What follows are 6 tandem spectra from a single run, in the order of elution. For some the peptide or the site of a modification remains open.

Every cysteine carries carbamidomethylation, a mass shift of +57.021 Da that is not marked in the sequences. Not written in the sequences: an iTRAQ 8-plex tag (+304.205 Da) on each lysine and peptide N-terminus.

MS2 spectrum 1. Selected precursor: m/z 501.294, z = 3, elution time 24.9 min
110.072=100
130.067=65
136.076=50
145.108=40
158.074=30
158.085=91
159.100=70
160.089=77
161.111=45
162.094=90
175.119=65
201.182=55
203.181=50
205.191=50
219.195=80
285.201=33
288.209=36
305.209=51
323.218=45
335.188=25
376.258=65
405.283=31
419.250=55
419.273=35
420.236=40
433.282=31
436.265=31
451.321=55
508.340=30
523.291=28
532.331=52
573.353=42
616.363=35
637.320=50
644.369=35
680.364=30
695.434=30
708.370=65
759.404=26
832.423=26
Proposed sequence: AM(+15.99)GGAVPFK (high)
Annotated peaks: b(1) 376.258, b(5) 708.370, y(1) 451.321, b(4) 637.320, b(5)-CH4SO 644.369, y(5)++ 433.282, y(3) 695.434, b(2) 523.291

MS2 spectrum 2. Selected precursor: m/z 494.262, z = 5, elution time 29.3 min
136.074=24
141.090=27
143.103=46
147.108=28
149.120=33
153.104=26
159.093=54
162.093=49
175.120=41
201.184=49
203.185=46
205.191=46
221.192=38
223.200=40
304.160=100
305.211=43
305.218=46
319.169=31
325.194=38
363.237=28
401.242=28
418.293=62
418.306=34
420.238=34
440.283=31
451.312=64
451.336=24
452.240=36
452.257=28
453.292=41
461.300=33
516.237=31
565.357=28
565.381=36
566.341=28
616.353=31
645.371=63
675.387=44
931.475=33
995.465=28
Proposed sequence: M(+15.99)LDAEDIVNTPKPDER (high)
Annotated peaks: y(2) 304.160, cleaved tag 305.211, y(1) 175.120, b(1) 452.240, y(4) 516.237, b(6) 995.465

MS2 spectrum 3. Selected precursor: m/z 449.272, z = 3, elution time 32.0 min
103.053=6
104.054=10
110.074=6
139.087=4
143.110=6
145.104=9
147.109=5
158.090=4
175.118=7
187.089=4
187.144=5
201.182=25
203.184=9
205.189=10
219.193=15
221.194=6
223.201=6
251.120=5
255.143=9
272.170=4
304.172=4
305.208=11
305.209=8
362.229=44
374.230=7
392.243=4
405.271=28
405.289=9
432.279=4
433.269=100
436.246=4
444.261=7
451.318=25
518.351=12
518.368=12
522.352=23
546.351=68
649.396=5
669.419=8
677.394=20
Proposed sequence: GALMFAK (very high)
Annotated peaks: b(2) 433.269, b(3) 546.351, b(1) 362.229, a(2) 405.271, y(1) 451.318, y(2) 522.352, b(4) 677.394, a(3) 518.351, Imm-M 104.054, y(3) 669.419, cleaved tag 305.209, a(4) 649.396

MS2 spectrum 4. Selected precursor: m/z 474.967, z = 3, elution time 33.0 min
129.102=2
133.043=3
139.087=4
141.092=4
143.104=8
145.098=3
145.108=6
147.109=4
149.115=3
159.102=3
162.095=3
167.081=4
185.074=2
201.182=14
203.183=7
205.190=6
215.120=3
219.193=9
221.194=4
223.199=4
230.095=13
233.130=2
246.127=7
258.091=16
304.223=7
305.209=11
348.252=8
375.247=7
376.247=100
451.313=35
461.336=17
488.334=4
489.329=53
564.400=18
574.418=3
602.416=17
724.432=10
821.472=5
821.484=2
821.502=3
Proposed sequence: AIIPCIK (low); or AILPCIK (low)
Annotated peaks, assuming the first: b(1) 376.247, b(2) 489.329, y(1) 451.313, y(2) 564.400, a(2) 461.336, b(3) 602.416, internal-PC 258.091, internal-PC-CO 230.095, cleaved tag 305.209, y(3) 724.432, a(1) 348.252, Imm-C(cam) 133.043, a(3) 574.418, y(4) 821.484

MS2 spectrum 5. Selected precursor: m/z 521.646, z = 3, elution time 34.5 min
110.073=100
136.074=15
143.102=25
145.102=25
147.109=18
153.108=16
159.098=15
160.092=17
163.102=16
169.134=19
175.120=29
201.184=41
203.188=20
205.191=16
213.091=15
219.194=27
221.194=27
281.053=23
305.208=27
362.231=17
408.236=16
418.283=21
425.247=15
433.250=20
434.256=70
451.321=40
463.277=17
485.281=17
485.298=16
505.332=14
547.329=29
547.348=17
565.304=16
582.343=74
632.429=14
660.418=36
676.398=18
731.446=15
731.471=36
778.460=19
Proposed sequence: ELLAHLPPVNR (very high)
Annotated peaks: Imm-H 110.073, y(5) 582.343, b(1) 434.256, b(3) 660.418, b(4) 731.471, y(1) 175.120, b(2) 547.348, y(4) 485.281, y(7)-NH3++ 408.236, y(5)-NH3 565.304, a(3) 632.429

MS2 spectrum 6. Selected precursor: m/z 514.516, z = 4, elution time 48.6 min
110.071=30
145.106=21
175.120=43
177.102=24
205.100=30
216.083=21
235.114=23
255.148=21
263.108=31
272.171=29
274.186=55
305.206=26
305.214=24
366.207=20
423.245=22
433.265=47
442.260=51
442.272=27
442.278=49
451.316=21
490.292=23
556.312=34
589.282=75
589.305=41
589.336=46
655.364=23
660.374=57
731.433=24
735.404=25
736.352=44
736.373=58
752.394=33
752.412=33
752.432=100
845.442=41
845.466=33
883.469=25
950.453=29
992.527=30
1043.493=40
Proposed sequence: HFAANFLDVFGEEVR (very high)
Annotated peaks: b(3) 660.374, y(2) 274.186, b(2) 589.336, y(6) 736.352, y(1) 175.120, y(5) 589.305, b(5) 845.466, b(6) 992.527, Imm-H 110.071, y(8) 950.453, b(1) 442.272, cleaved tag 305.214, b(4)++ 366.207

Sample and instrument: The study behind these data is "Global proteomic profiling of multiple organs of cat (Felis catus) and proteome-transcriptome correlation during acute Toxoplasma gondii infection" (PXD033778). The sample comes from Felis catus. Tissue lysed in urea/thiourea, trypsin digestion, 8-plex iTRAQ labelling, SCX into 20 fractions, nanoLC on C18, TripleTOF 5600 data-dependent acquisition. Sample details: time: 7 days post-infection. Digested with trypsin. Acquired on TripleTOF 5600.